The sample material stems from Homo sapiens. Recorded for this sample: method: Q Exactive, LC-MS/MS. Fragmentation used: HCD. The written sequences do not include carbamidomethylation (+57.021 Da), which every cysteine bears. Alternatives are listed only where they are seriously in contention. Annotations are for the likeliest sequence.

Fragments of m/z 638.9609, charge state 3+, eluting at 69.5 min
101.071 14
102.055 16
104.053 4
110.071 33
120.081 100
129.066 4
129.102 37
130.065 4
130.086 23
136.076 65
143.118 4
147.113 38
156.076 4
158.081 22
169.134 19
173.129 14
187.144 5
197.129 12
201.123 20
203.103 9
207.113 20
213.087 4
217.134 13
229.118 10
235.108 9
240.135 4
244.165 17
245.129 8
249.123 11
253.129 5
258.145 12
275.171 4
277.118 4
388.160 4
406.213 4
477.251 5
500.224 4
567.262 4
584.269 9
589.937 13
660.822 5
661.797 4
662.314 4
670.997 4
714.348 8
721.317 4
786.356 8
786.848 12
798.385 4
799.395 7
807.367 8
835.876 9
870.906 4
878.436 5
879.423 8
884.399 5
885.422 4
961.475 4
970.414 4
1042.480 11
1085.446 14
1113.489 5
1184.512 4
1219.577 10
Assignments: y1 = 147.113, y2 = 275.171, y3 = 406.213, y4 = 477.251, y7 = 807.367, y8 = 970.414, y9 = 1085.446, y10 = 1184.512, y13^2 = 786.356, y14^2 = 835.876, y15^2 = 884.399, y15^3 = 589.937, b2 = 245.129, y1-H2O = 129.102, y1-NH3 = 130.086, y2-NH3 = 258.145, a2 = 217.134, PV-CO internal = 169.134, PV internal = 197.129, YSH internal = 388.160, Q immonium = 101.071, E immonium = 102.055, M immonium = 104.053, H immonium = 110.071, F immonium = 120.081, Y immonium = 136.076
Proposed peptide: FPVYSHVDYSNEAMQK, firm, 99%
Modified residues: none
Theoretical neutral mass: 1913.8618 Da
Mass error: -0.5 ppm
Share of listed intensity explained: 62%
Backbone bonds with an ion: 11 of 15
Measured neutral mass: 1913.861 Da